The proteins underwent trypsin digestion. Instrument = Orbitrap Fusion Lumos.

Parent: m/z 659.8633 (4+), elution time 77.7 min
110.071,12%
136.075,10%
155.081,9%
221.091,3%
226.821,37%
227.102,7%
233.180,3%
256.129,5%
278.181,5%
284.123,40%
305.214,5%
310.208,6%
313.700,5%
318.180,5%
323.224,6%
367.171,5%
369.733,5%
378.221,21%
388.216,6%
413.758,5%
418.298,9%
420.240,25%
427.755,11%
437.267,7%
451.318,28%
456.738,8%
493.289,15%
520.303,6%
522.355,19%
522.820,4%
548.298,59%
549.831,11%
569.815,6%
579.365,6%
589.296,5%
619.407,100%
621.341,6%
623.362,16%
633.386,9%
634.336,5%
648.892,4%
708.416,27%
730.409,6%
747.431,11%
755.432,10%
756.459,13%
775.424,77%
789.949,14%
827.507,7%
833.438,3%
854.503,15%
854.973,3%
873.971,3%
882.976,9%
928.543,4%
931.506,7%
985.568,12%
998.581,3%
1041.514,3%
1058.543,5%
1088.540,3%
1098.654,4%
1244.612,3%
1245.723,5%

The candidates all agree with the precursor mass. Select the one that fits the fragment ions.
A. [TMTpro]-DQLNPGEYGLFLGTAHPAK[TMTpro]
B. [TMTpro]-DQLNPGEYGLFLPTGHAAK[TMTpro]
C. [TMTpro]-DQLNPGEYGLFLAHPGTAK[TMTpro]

It's A: [TMTpro]-DQLNPGEYGLFLGTAHPAK[TMTpro].

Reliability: high, 99%
Peak labels: imm(H) at 110.07 | imm(Y) at 136.08 | int. PG at 155.08 | int. YG at 221.09 | int. PGE at 284.12 | intact tag at 305.21 | y3(2+) at 310.21 | int. GLF at 318.18 | int. GTAH at 367.17 | b1 at 420.24 | y1 at 451.32 | y7(2+) at 493.29 | a2 at 520.30 | y2 at 522.36 | b2 at 548.30 | y8(2+) at 549.83 | y3 at 619.41 | y15(3+) at 621.34 | y9(2+) at 623.36 | a3 at 633.39 | y11(2+) at 708.42 | a4 at 747.43 | y4 at 756.46 | b4 at 775.42 | y12(2+) at 789.95 | y5 at 827.51 | y14-H2O(2+) at 873.97 | y14(2+) at 882.98 | y6 at 928.54 | y15(2+) at 931.51 | y7 at 985.57 | b7-NH3 at 1041.51 | b7 at 1058.54 | y8 at 1098.65 | y9 at 1245.72